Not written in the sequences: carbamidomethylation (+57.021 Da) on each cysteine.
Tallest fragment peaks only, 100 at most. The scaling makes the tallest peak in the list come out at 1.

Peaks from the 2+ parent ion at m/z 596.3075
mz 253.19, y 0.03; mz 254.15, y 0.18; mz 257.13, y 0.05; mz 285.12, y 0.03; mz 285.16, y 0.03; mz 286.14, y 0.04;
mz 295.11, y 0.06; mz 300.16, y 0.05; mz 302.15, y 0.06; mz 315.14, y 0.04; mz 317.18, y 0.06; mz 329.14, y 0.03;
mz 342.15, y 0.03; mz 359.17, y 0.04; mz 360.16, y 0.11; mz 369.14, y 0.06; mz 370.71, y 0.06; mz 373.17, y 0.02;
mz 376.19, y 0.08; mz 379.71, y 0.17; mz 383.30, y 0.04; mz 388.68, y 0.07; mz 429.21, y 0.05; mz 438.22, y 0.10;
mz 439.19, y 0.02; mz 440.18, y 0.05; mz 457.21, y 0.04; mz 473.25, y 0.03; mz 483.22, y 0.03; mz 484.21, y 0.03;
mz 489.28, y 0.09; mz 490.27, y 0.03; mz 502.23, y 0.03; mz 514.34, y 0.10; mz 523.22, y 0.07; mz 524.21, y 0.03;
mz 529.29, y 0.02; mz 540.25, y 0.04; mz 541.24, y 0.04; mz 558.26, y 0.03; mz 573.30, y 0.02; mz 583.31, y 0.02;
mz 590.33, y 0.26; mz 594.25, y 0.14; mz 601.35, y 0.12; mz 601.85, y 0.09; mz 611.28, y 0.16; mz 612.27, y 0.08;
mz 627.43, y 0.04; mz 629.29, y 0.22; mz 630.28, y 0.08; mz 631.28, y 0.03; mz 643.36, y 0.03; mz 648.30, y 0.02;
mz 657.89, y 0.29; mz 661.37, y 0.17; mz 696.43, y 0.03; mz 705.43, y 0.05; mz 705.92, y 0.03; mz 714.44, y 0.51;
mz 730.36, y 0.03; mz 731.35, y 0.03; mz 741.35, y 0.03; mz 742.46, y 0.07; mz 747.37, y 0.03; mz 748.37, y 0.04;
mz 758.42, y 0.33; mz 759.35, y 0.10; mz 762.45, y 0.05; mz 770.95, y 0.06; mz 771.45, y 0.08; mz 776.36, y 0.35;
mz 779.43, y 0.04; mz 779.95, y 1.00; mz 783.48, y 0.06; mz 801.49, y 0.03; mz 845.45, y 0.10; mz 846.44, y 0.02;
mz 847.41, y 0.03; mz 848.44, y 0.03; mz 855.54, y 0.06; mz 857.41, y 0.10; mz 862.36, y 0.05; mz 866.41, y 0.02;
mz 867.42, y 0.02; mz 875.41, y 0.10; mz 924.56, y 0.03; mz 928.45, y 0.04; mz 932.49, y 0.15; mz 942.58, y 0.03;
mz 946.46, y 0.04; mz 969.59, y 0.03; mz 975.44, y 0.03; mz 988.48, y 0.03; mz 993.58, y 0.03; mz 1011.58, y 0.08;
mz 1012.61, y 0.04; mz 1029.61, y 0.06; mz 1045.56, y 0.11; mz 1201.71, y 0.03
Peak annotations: 317.18 -> y3+ | 257.13 -> b2+ | 457.21 -> b4+ | 558.26 -> b5+ | 629.29 -> b6+ | 776.36 -> b7+ | 946.46 -> b9+ | 300.16 -> y3-NH3+ | 369.14 -> b3-NH3+ | 439.19 -> b4-H2O+ | 440.18 -> b4-NH3+ | 540.25 -> b5-H2O+ | 611.28 -> b6-H2O+ | 612.27 -> b6-NH3+ | 857.41 -> b8-H2O+ | 928.45 -> b9-H2O+ | 748.37 -> a7+
Proposed peptide: QQEATAFVANL
Confidence: 0.90
Could also be: nothing close
Theoretical neutral mass: 1190.5932 Da; Error: +6.1 ppm; Share of listed intensity explained: 18%; Bonds covered: 7 of 10; Protein match: Uncharacterized protein (MXAN_2457, Q1D9J3); Location: 49-59; Taxon: Myxococcus xanthus; Neutral mass: 1190.600 Da; Cleavage: one end was not made by the enzyme; Stretches of unproven order: E3-A4, N10-L11

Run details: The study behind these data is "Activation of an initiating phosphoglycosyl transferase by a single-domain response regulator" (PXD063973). The sample is from Myxococcus xanthus DK 1622. Sample conditions: strain: DK1622 background; material: cells. The protein sample was treated with trypsin for digestion. Instrument: Orbitrap Exploris 480 (fragmentation by HCD).